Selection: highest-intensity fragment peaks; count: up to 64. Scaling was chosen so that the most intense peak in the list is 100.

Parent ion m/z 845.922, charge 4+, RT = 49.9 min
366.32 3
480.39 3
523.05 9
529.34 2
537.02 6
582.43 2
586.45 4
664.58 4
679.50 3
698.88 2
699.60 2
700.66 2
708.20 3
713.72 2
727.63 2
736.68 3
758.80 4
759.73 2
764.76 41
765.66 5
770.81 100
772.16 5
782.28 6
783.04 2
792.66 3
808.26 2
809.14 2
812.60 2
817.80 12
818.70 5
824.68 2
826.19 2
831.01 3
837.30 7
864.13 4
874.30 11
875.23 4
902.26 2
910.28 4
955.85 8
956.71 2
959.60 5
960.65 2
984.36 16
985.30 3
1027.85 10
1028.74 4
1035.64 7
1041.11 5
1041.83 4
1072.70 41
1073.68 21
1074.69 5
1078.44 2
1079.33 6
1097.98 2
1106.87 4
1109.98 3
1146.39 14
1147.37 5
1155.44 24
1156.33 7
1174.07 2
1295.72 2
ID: FLGELHDFIPGTSGYLAYHVQNEINM(ox)SAIK [99%]
Modifications: oxidation on M26
Explained intensity: 66%
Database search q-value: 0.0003
Order not shown by the fragments: F1-F8, G11-T12, L16-A17, Y18-Q21, N22-E23, I24-K30
Matched peaks: y7 = 792.66 | y9 +NE = 1035.64 | y15++ = 874.30 | y16++ +Y = 955.85 | y17++ +G = 984.36 | y18++ +S = 1027.85 | y20++ +GT = 1106.87 | y21++ +P = 1155.44 | y21+++ = 770.81 | b8 = 959.60 | b9 +I = 1072.70 | b17++ = 910.28 | y21-H2O++ = 1146.39 | y21-H2O+++ = 764.76 | y14++ or b15++ = 817.80 | b8 M+1 = 960.65 | b9 M+1 = 1073.68

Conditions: MS instrument: Orbitrap Fusion ETD | fragmentation: CID. MS2 resolution: low (0.5 m/z tolerance). The peptides are synthetic standards.